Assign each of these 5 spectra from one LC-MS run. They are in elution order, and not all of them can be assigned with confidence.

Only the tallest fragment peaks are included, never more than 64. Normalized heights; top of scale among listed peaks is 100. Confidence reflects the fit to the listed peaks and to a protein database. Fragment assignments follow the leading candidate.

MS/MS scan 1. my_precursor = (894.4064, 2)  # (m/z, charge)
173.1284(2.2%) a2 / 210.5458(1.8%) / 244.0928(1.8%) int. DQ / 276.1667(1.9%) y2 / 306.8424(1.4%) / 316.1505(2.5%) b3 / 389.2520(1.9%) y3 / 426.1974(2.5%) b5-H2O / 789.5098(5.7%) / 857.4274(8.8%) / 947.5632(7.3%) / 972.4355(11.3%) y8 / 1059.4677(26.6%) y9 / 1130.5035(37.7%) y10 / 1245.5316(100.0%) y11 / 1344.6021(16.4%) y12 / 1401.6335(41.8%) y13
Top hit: SIDAGVDASDDQQD[-18.0106]ITR
Match confidence: 30%
Alternatives: SIDAGVDASDD[-18.0106]QQDITR (prob. 30%); SIDAGVDASD[-18.0106]DQQDITR (prob. 30%)
Same sequence; the site is what is uncertain.

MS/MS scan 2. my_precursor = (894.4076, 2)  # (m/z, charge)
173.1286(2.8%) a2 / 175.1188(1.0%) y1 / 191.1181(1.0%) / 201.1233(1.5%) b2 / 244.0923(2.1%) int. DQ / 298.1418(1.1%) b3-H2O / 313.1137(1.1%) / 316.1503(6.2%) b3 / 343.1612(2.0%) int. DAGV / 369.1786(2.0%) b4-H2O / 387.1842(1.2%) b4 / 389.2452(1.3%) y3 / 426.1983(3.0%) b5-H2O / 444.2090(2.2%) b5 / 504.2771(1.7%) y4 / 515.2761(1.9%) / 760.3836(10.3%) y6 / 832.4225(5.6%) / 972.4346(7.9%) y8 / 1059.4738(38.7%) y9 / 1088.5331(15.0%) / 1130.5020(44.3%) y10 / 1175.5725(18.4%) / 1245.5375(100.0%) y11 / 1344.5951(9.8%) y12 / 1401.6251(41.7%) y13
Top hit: SIDAGVDASD[-18.0106]DQQDITR
Match confidence: 45%
Alternatives: SIDAGVDASDD[-18.0106]QQDITR (prob. 45%)
Same sequence; the site is what is uncertain.

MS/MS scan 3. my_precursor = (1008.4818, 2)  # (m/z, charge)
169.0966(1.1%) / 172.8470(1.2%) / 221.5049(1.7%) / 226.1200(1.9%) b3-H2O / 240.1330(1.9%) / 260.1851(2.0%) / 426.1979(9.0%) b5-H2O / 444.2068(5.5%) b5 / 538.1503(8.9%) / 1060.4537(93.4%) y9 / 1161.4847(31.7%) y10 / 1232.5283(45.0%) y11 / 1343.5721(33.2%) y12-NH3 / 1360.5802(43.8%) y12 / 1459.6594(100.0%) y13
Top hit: GSVEAIVQATPDEVS[+27.9949]SENR
Match confidence: 20%
Alternatives: GSVEAIVQATPDEVSS[+27.9949]ENR (prob. 20%)
Same sequence; the site is what is uncertain.

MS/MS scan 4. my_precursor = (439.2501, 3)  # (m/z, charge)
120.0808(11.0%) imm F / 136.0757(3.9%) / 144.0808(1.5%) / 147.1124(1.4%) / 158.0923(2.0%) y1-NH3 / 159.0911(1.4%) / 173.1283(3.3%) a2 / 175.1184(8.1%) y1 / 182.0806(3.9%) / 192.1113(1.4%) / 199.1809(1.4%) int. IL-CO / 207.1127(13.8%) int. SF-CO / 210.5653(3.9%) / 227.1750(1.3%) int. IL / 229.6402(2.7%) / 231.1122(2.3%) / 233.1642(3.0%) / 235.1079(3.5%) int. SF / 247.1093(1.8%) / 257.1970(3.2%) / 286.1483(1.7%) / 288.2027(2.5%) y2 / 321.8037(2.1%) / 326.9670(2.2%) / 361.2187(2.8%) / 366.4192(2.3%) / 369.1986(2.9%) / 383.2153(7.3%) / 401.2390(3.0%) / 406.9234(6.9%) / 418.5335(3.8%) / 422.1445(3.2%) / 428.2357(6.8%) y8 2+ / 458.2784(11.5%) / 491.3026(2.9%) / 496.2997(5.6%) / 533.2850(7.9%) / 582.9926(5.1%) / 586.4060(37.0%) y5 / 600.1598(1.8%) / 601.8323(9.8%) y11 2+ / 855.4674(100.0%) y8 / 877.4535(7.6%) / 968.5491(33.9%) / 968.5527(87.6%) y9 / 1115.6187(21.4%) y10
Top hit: ISFID[-18.0106]GDKGILR
Match confidence: 45%
Alternatives: ISFIDGD[-18.0106]KGILR (prob. 45%)
Same sequence; the site is what is uncertain.

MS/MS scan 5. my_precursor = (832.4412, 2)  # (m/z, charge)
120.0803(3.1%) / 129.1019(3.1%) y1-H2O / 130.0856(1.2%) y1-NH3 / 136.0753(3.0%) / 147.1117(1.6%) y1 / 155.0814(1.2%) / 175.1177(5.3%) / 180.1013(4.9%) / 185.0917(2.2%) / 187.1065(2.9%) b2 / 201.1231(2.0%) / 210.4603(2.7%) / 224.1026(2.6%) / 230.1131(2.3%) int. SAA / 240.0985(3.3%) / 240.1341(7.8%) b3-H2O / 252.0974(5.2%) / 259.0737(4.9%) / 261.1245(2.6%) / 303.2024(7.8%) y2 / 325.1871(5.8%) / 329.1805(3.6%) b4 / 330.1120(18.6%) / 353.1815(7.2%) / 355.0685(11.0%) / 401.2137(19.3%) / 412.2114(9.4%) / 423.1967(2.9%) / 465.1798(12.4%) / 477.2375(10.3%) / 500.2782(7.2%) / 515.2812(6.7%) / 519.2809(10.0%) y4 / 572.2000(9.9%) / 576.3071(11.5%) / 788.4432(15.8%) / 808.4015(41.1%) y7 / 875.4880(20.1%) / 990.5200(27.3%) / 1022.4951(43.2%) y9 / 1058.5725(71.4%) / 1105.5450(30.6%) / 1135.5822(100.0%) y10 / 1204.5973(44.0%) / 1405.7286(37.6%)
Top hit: VSAASLLDVSTTTDK[+27.9949]K
Match confidence: 85%
Alternatives: -

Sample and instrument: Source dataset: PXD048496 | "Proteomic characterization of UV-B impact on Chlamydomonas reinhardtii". The sample was prepared from Chlamydomonas reinhardtii. Experimental condition: material: cells, membrane-enriched pellet; treatment: control (UV-B blocked); time: 16 h; medium: High Salt Medium. Enzymatic digestion was performed using trypsin. The experiment used Q Exactive HF as its mass spectrometer.